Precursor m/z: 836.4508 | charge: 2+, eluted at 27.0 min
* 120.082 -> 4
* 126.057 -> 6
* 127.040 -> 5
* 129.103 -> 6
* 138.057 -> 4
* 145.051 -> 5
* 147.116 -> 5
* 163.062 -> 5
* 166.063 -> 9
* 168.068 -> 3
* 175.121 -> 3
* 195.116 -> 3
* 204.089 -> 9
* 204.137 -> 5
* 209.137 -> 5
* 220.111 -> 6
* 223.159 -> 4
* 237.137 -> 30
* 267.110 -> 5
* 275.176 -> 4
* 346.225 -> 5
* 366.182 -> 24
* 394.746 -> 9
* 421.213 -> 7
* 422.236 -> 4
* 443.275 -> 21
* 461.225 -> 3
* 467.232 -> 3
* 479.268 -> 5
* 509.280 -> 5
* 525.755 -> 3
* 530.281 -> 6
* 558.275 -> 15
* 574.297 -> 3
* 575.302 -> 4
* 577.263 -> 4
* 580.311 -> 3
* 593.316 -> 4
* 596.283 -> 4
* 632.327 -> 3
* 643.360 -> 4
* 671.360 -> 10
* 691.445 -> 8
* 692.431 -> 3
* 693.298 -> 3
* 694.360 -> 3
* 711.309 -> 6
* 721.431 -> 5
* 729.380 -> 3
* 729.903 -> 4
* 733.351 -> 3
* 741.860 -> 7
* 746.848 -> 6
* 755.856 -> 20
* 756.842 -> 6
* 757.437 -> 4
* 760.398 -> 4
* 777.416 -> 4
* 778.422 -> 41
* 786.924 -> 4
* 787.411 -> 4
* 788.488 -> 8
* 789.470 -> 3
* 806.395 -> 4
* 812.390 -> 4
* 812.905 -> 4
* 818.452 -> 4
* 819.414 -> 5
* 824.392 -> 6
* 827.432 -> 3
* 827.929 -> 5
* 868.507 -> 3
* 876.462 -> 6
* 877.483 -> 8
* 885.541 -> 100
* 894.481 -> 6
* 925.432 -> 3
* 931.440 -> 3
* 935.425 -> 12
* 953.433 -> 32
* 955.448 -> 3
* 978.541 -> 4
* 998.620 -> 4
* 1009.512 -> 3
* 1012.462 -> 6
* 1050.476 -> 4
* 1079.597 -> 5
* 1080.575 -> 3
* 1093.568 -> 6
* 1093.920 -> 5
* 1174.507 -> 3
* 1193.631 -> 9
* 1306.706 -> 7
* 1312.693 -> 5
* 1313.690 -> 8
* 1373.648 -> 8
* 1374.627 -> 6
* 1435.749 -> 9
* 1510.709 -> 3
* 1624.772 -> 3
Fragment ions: y1 +K 147.116 | y2 +G 204.137 | y3 +A 275.176 | y5 +SF 509.280 | y6 +A 580.311 | y8 +PT 778.422 | y9 +V 877.483 | y10 +T 978.541 | y11 +T 1079.597 | y12 +N 1193.631 | y13 +L 1306.706 | y14 +E 1435.749 | y15²⁺ +H 786.924 | b2 +VH 237.137 | b3 +E 366.182 | b4 +L 479.268 | b5 +N 593.316 | b6 +T 694.360 | b8 +TV 894.481 | y1-H2O 129.103 | y8-H2O 760.398 | b5-H2O 575.302 | b8-H2O 876.462 | precursor-H2O²⁺ 827.432 | precursor-NH3²⁺ 827.929 | Imm-F 120.082
Ranking:
1. VHELNTTVPTASFAGK - confident
Molecular formula: C74H118N20O24 | Error: +14.5 ppm | Cleavages seen: 13 of 15 | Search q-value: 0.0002 | Protein: Protein MIX23 (MIX23, Q4VC31) | Protein positions: 31-46 | Protein's organism: Homo sapiens | Termini: one end was not made by the enzyme

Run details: The origin of the sample is Homo sapiens. Sample details: strain: HK-2; material: cells. enzyme=trypsin. Which instrument and fragmentation? Q Exactive and HCD.